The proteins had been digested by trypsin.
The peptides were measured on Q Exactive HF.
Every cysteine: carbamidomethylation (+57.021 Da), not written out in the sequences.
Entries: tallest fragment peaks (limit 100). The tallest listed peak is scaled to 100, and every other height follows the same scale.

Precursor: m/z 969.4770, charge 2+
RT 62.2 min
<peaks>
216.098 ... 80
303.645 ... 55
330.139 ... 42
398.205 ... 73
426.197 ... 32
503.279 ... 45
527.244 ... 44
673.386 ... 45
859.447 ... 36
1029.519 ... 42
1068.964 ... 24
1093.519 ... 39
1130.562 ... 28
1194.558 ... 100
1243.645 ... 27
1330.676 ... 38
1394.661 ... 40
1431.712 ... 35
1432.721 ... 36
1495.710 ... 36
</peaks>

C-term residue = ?
The residue is lysine (K).

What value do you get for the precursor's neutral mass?
By the relation M = (m/z − 1.00728) × 2, M is 1936.939 Da.

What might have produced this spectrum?
QSNITSLTSM[Oxidation]GEAVNELK
How sure: high

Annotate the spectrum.
b2 216.098
b3 330.139
b4-NH3 426.197
y4 503.279
b5-NH3 527.244
y6 673.386
y8 859.447
y10-CH4SO 1029.519
y10 1093.519
y11-CH4SO 1130.562
y11 1194.558
y12-CH4SO 1243.645
y13-CH4SO 1330.676
y13 1394.661
y14 1495.710

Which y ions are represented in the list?
y4, y6, y8, y10, y11, y13 and y14.

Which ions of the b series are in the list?
b2 and b3.